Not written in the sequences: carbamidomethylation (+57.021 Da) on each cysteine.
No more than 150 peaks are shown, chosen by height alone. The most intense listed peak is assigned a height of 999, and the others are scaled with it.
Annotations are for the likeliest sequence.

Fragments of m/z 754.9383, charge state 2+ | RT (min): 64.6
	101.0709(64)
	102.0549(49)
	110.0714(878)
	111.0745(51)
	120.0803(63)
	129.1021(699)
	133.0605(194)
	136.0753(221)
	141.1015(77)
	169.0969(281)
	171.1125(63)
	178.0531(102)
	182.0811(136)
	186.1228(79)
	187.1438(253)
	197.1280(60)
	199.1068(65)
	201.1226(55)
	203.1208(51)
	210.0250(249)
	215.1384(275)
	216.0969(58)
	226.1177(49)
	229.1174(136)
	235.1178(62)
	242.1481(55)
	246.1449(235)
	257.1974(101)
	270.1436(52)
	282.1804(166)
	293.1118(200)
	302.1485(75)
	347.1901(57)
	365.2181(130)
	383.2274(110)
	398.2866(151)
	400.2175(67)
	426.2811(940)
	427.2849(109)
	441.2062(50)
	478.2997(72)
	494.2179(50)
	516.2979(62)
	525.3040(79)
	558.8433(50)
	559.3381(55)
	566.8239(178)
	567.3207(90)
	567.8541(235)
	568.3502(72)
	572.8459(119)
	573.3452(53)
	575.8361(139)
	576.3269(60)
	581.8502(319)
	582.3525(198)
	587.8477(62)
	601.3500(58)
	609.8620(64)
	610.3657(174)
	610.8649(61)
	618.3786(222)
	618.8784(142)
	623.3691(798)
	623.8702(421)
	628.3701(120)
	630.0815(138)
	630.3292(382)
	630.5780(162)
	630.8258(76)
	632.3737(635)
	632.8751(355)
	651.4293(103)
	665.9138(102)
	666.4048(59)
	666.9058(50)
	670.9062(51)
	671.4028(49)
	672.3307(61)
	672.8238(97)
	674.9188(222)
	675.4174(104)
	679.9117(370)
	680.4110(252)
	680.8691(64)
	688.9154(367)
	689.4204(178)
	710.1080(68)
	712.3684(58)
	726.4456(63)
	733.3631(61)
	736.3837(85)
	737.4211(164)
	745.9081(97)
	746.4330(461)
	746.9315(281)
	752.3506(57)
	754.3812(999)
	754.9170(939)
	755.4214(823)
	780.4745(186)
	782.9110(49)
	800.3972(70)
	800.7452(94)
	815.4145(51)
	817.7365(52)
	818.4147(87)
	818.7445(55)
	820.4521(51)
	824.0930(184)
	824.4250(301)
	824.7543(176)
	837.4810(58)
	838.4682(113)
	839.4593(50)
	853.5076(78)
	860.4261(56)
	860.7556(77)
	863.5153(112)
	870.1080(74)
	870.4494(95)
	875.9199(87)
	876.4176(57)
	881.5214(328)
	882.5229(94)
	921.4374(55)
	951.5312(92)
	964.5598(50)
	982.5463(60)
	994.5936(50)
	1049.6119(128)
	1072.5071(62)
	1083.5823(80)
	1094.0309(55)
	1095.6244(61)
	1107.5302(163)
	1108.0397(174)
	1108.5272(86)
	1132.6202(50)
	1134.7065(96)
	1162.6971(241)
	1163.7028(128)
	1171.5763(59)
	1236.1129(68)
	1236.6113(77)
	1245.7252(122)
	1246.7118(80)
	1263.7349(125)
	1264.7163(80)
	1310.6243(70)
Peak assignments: 133.0605 [y1 +N], 246.1449 [y2 +I], 347.1901 [y3 +T], 628.3701 [y6 +PAL], 426.2811 [b4], 651.4293 [b6 +PK], 780.4745 [b7 +E], 881.5214 [b8 +T], 1049.6119 [b10 +PA], 525.3040 [b10++], 1162.6971 [b11 +L], 581.8502 [b11++], 1263.7349 [b12 +T], 632.3737 [b12++], 688.9154 [b13++ +I], 229.1174 [y2-NH3], 863.5153 [b8-H2O], 516.2979 [b10-H2O++], 572.8459 [b11-H2O++], 1245.7252 [b12-H2O], 1246.7118 [b12-NH3], 623.3691 [b12-H2O++], 679.9117 [b13-H2O++], 398.2866 [a4], 746.4330 [p-NH3++], 270.1436 [internal TPA], 282.1804 [internal PAL], 383.2274 [internal TPAL], 102.0549 [immonium E], 427.2849 [b4 isotope], 573.3452 [b11-H2O++ isotope], 582.3525 [b11++ isotope], 623.8702 [b12-H2O++ isotope], 632.8751 [b12++ isotope], 680.4110 [b13-H2O++ isotope], 689.4204 [b13++ isotope], 746.9315 [p-NH3++ isotope], 882.5229 [b8 isotope], 1163.7028 [b11 isotope]
Likeliest peptide: RVGIPKETPALTIN, high, 90%
Modifications: none; Elemental formula: C67H117N19O20; Monoisotopic mass: 1507.8722 Da; Precursor error: -6.7 ppm; Protein match: 3-ketoacyl-CoA thiolase, mitochondrial (ACAA2, P42765); Protein positions: 76-89; Taxon: Homo sapiens; Order not shown by the fragments: R1-I4, P5-K6, P9-A10

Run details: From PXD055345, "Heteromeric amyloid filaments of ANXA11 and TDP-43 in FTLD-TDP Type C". Sample organism: Homo sapiens. The sample: material: prefrontal cortex, sarkosyl-insoluble filament extract; clinical group: FTLD-TDP type C; extract: sarkosyl-insoluble, chymotrypsin digest; fraction: 4. Digestion: chymotrypsin. Instrument = Q Exactive Plus; fragmentation = HCD.